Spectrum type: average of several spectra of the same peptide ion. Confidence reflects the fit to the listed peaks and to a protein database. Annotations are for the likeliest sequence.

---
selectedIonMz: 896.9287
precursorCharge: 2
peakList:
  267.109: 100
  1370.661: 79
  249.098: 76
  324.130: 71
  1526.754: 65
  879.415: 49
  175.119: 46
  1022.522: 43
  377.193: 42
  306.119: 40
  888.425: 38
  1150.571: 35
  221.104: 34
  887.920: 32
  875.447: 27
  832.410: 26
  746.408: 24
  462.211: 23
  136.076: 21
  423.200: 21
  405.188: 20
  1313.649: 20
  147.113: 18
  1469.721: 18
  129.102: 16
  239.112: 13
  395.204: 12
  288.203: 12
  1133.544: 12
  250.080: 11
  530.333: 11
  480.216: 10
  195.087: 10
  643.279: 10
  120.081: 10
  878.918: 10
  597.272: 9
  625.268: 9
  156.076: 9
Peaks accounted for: b2 = 267.109; y11 = 1370.661; b2-18 = 249.098; b3 = 324.130; y13 = 1526.754; y1 = 175.119; y8 = 1022.522; b3-18 = 306.119; prec-17(2+) = 888.425; y9 = 1150.571; prec-18(2+) = 887.920; y7 = 875.447; y14(2+) = 832.410; y6 = 746.408; b5-18 = 462.211; imm Y = 136.076; b4 = 423.200; b4-18 = 405.188; y10 = 1313.649; y12 = 1469.721; a2 = 239.112; a4 = 395.204; y2 = 288.203; y9-17 = 1133.544; y4 = 530.333; b5 = 480.216; HG internal = 195.087; b6 = 643.279; imm F = 120.081; b6-18 = 625.268
Leading candidate: EHGVGYQFESEEIIR 0.99
Modified residues: none
Matched intensity: 83%
Bonds covered: 12 of 14

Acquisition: The sample under study is from Escherichia coli. Fragmentation was done with HCD.